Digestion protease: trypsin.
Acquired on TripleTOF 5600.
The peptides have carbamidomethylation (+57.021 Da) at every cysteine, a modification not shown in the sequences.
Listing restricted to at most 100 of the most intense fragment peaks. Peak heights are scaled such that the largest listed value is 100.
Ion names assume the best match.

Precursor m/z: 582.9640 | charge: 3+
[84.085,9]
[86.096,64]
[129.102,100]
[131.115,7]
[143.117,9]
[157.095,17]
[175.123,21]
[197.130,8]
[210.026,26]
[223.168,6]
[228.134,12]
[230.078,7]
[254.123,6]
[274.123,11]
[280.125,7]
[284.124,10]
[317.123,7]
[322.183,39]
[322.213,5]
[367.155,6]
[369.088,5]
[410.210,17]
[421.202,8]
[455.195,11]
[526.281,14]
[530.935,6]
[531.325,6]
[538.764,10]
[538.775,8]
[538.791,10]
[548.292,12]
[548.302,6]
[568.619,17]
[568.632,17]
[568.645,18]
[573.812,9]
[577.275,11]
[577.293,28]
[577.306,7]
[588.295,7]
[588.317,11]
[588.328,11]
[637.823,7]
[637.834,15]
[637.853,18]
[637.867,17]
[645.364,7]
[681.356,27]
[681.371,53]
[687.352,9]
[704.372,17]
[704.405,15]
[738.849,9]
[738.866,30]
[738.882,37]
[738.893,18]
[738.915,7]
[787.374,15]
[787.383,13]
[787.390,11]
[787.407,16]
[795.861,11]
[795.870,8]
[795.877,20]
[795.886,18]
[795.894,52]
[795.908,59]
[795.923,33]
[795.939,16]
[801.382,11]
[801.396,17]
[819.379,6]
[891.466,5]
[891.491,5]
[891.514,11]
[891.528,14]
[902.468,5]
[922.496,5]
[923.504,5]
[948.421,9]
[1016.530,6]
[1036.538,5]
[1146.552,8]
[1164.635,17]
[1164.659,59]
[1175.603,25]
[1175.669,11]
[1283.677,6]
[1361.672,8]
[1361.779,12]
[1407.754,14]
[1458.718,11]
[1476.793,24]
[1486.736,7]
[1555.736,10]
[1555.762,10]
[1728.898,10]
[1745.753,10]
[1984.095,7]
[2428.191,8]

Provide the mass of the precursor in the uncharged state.
First m/z − 1.00728, then × 3: 1745.870 Da.

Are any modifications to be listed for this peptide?
Yes. The peptide carries the following: carbamylation on the N-terminus.

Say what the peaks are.
  322.18 y2
  548.29 y4
  704.37 y5
  410.21 y6^2
  538.78 y8^2
  1175.60 y9
  588.32 y9^2
  637.85 y10^2
  681.36 y11^2
  738.88 y12^2
  795.89 y13^2
  530.94 y13^3
  157.10 b1
  687.35 y5-NH3
  801.40 y6-H2O
  1458.72 y12-H2O
  787.38 y13-NH3^2
  455.20 b4-H2O
  1555.74 b13-NH3
  129.10 a1
  577.29 precursor-NH3^3
  86.10 imm(L/I)

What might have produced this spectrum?
[Carbamyl]-LNDSVVKEDRPEFR - probable